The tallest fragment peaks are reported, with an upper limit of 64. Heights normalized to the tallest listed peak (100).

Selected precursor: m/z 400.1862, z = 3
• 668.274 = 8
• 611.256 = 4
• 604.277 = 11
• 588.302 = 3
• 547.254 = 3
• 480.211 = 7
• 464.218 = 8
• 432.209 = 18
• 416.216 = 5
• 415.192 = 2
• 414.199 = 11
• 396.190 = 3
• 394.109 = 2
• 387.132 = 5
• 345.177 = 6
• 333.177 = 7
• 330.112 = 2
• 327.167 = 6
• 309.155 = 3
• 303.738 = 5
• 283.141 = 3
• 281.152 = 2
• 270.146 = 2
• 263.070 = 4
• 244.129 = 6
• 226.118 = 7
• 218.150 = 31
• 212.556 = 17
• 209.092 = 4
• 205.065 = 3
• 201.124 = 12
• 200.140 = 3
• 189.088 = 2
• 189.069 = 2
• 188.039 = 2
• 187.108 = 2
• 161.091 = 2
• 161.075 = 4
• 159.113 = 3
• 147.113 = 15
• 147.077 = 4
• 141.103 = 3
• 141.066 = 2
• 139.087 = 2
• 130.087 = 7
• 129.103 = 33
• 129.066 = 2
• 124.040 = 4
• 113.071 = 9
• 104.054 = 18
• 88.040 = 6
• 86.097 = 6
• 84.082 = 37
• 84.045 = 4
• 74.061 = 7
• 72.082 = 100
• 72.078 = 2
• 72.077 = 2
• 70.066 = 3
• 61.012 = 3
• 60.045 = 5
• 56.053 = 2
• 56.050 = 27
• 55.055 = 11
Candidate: DKTSVGM[+15.9949]MDAK
Confidence in the match: 0.65
Alternative assignments: DKTSVGMM[+15.9949]DAK (0.35)
Taxon: Fructobacillus tropaeoli; Measured neutral mass: 1197.537 Da
Ions assigned for the leading candidate: y1 147.113 | y1^2 74.061 | y2 218.150 | y3 333.177 | y4 464.218 | y5 611.256 | y6 668.274 | b2 244.129 | b3 345.177 | b4 432.209 | b6 588.302 | y1-H2O 129.103 | y1-NH3 130.087 | y2-H2O 200.140 | y2-NH3 201.124 | y5-CH4SO 547.254 | y6-CH4SO 604.277 | b2-H2O 226.118 | b3-H2O 327.167 | b4-H2O 414.199 | a1 88.040 | int. SV-CO 159.113 | int. TS-CO 161.091 | int. SV 187.108 | int. TS 189.088 | int. GM[+15.9949] 205.065 | int. M[+15.9949]MD 394.109 | immonium S 60.045 | immonium V 72.082 | immonium K-NH3 84.082 | immonium M 104.054

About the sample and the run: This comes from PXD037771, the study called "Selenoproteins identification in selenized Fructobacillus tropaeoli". Source species: Fructobacillus tropaeoli. Recorded for this sample: strain: CRL 2034; material: cell-free extract; medium: MRSf; time: 24 h growth; extract: size-exclusion chromatography selenium peak fraction, trypsin digest. The enzyme used for digestion was trypsin. Instrument: Q Exactive HF; fragmentation: HCD.